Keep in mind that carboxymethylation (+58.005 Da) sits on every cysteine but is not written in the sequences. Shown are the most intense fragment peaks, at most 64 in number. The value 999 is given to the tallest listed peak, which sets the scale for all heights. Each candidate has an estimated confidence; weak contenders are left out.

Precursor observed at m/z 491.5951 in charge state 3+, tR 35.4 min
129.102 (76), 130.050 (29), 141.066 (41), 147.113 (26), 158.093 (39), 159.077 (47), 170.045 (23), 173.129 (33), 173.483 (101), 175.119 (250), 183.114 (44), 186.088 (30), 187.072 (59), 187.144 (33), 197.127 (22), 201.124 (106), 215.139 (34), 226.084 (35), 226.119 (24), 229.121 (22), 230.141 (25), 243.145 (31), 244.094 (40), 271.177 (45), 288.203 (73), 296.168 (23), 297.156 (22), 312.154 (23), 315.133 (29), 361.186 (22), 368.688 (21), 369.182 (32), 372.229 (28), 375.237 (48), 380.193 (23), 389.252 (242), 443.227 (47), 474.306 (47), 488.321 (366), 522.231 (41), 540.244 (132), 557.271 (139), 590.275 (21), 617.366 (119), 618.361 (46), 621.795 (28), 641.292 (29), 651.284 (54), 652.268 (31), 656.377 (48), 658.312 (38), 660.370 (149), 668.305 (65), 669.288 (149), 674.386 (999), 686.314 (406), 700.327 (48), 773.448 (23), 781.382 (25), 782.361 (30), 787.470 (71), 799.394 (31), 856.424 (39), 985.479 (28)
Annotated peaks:
175.119,y1
375.237,y3
474.306,y4
617.366,y5
674.386,y6
787.470,y7
243.145,b2
443.227,b4
557.271,b5
686.314,b6
799.394,b7
856.424,b8
158.093,y1-NH3
656.377,y6-H2O
226.119,b2-NH3
297.156,b3-NH3
540.244,b5-NH3
668.305,b6-H2O
669.288,b6-NH3
781.382,b7-H2O
173.129,internal-VT-CO
183.114,internal-VT-H2O
186.088,internal-NA
201.124,internal-VT
226.084,internal-EN-H2O
244.094,internal-EN
315.133,internal-NAE
Candidates:
* KNAENELGE[Methyl]VTVR | 35%
Observed mass: 1471.763 Da

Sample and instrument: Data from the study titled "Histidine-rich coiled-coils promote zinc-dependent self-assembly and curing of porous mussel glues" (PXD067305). The sample originates from Mytilus edulis. For digestion, trypsin was used. Instrument: Orbitrap Fusion.